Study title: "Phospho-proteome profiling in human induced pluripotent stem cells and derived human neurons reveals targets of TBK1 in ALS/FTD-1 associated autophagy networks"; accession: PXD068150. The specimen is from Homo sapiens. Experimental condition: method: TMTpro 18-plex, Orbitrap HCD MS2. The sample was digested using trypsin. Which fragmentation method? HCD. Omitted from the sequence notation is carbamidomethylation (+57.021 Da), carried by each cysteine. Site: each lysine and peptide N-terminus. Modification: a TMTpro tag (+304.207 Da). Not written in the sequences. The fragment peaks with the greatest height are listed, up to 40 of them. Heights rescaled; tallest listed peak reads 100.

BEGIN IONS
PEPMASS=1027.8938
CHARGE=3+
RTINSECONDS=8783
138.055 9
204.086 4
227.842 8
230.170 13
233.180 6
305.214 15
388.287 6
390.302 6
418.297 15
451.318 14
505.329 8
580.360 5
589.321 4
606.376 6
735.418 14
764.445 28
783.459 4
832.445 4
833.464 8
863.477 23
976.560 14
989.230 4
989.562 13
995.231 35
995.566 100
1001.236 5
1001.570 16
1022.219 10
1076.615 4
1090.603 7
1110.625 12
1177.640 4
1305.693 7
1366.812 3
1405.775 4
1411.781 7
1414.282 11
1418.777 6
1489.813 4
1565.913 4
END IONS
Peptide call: LSTEQINSQIAQTKS[+79.9663]PSEK - strong
Modifications: phosphorylation on S15; Protein's organism: Homo sapiens; Order taken from the database: Q12-S15, P16-S17
Ions assigned: tag ion at 305.21; a1 at 390.30; b1 at 418.30; y1 at 451.32; b2 at 505.33; y2 at 580.36; b3 at 606.38; b4 at 735.42; y4 at 764.45; y9-H3PO4++ at 783.46; y9++ at 832.45; y5-H3PO4 at 833.46; b5 at 863.48; b6 at 976.56; prec-H3PO4+++ at 995.23; prec-H3PO4+++ iso1 at 995.57; prec-NH3+++ at 1022.22; b7 at 1090.60; b15-H3PO4++ at 1110.63; b8 at 1177.64; b9 at 1305.69; y7-H3PO4 at 1366.81; b10 at 1418.78; b11 at 1489.81; y9-H3PO4 at 1565.91